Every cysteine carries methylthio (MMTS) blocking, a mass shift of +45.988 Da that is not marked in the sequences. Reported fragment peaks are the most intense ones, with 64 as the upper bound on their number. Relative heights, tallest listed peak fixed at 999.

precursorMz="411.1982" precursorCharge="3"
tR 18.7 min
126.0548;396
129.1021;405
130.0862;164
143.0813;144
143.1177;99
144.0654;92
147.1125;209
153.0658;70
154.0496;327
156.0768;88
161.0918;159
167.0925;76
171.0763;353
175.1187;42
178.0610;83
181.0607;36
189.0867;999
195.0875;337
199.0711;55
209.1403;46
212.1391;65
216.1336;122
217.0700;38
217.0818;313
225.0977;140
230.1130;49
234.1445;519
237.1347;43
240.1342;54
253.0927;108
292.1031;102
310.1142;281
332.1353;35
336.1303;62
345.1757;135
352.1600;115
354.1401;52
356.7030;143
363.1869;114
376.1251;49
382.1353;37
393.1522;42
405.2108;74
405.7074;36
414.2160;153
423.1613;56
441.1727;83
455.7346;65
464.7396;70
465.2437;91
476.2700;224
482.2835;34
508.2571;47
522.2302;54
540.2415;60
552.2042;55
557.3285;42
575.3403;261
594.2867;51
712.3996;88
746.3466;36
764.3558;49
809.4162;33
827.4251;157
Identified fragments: 147.1125 is y(1) +K, 234.1445 is y(2) +S, 363.1869 is y(3) +E, 476.2700 is y(4) +I, 575.3403 is y(5) +V, 712.3996 is y(6) +H, 356.7030 is y(6)²⁺, 827.4251 is y(7) +N[Deamidated], 414.2160 is y(7)²⁺, 464.7396 is y(8)²⁺ +T, 508.2571 is y(9)²⁺ +S, 217.0818 is b(2) +SE, 129.1021 is y(1)-H2O, 130.0862 is y(1)-NH3, 216.1336 is y(2)-H2O, 345.1757 is y(3)-H2O, 557.3285 is y(5)-H2O, 809.4162 is y(7)-H2O, 405.2108 is y(7)-H2O²⁺, 405.7074 is y(7)-NH3²⁺, 455.7346 is y(8)-H2O²⁺, 199.0711 is b(2)-H2O, 189.0867 is a(2), 209.1403 is int HV-CO, 225.0977 is int N[Deamidated]H-CO, 237.1347 is int HV, 253.0927 is int N[Deamidated]H, 336.1303 is int TN[Deamidated]H-H2O, 352.1600 is int N[Deamidated]HV, 354.1401 is int TN[Deamidated]H, 441.1727 is int STN[Deamidated]H, 465.2437 is int N[Deamidated]HVI
First choice: SESTN[Deamidated]HVIESK [99%]
Modifications: deamidation on N5; Explained intensity: 60%; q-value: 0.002; From protein: TATA element modulatory factor 1 TATA binding domain-containing protein (AXG93_3017s1040, A0A176WHG9); Organism: Marchantia polymorpha; Precursor neutral mass: 1230.573 Da; Residues the ladder does not order: S1-E2

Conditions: The sample comes from Marchantia polymorpha. Proteins were proteolysed with trypsin. Fragmentation by HCD; spectra measured on Orbitrap Exploris 480.